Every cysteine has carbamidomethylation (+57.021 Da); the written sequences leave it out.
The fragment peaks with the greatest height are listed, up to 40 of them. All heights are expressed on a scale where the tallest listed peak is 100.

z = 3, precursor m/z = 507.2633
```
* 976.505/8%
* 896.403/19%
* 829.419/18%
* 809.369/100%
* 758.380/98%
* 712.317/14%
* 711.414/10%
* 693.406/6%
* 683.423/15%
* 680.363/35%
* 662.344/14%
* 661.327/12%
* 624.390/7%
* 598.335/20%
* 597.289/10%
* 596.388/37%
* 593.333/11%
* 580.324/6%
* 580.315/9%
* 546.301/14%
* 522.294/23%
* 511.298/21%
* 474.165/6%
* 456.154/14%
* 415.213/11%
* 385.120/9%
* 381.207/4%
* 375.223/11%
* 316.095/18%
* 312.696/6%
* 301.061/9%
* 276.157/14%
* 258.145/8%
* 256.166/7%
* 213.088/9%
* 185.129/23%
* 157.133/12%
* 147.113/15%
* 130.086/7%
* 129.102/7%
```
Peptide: RKPEISPDESYAK (confidence 99%)
Modifications: none
Mass error: +0.2 ppm
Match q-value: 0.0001
From protein: RNA-binding protein 28 (LOC113500134, A0A7E5W7H9)
Position in protein: 645-657
Measured neutral mass: 1518.768 Da
Marked peaks:
  147.113 y1 +K
  597.289 y5
  712.317 y6 +D
  809.369 y7 +P
  896.403 y8 +S
  511.298 b4
  624.390 b5 +I
  312.696 b5²⁺
  711.414 b6 +S
  129.102 y1-H2O
  130.086 y1-NH3
  693.406 b6-H2O
  596.388 a5
  683.423 a6

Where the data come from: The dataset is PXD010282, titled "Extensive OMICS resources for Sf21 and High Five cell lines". Species in the dataset: Spodoptera frugiperda and Trichoplusia ni. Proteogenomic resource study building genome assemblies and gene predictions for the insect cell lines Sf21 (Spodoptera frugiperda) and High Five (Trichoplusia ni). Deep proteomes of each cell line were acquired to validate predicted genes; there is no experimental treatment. Recorded for this sample: strain: High Five; material: cells; extract: tryptic peptides, high pH reversed-phase prefractionated; method: MaxQuant Andromeda peak list, HCD FTMS. Protease for the digest: trypsin. Processing: isotope clusters collapsed and converted to charge 1; other peaks left as measured.